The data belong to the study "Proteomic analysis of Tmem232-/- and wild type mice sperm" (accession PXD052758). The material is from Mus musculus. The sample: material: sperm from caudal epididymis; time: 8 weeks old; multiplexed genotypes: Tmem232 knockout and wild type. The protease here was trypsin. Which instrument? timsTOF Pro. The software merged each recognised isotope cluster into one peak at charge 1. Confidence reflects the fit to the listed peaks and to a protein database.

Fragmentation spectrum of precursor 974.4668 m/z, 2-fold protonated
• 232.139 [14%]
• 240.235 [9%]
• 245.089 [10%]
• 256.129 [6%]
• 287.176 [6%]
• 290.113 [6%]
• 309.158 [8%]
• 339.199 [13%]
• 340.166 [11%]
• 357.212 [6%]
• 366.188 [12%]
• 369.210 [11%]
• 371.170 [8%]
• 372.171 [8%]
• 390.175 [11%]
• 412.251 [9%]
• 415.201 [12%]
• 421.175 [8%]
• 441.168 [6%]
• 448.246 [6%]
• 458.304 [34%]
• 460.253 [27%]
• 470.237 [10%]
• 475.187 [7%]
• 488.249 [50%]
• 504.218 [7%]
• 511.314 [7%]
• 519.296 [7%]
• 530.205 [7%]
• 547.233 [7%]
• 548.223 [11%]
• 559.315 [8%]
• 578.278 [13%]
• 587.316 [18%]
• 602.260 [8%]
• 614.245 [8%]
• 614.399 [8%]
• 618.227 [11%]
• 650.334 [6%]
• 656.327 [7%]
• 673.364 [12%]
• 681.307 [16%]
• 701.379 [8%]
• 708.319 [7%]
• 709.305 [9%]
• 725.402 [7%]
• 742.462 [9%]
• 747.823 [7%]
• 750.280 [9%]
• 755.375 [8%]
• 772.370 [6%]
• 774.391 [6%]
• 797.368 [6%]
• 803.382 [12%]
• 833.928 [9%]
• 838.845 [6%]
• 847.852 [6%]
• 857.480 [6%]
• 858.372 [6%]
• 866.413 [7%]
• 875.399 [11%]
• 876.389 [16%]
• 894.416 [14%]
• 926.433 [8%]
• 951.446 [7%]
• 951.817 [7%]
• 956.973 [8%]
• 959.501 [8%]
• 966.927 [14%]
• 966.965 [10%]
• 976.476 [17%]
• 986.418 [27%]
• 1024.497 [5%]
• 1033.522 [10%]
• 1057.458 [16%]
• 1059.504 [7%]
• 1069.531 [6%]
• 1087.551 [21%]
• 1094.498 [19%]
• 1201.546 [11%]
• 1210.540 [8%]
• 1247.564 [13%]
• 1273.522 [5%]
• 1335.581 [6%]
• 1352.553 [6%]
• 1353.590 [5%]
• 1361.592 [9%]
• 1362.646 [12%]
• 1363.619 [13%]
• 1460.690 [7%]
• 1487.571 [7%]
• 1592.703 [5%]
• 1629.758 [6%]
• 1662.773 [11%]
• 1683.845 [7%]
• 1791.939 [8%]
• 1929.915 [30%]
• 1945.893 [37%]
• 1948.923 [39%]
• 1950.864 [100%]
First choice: VVSAMVNC[Carbamidomethyl]N[Deamidated]DDQGVLLGR [95%]
Chemical formula: C79H134N24O29S2 | Matched intensity: 23% | Source protein: Protein-glutamine gamma-glutamyltransferase 2 (Tgm2, P21981) | Location: 223-240 | Protein's organism: Mus musculus | Observed mass: 1946.919 Da | Residues the ladder does not order: N9-D10, G13-V14, G17-R18
Assigned peaks: b5 at 488.249 | y4 at 458.304 | y10 at 1087.551 | b6 at 587.316 | y12²⁺ at 681.307 | y2 at 232.139 | b4-H2O at 339.199 | y11 at 1247.564 | y15 at 1662.773 | y16²⁺ at 875.399 | b5-H2O at 470.237 | y12 at 1361.592 | y7 at 742.462 | y6 at 614.399 | y13 at 1460.690 | y8 at 857.480 | b4 at 357.212 | y10-H2O at 1069.531 | SAM internal at 290.113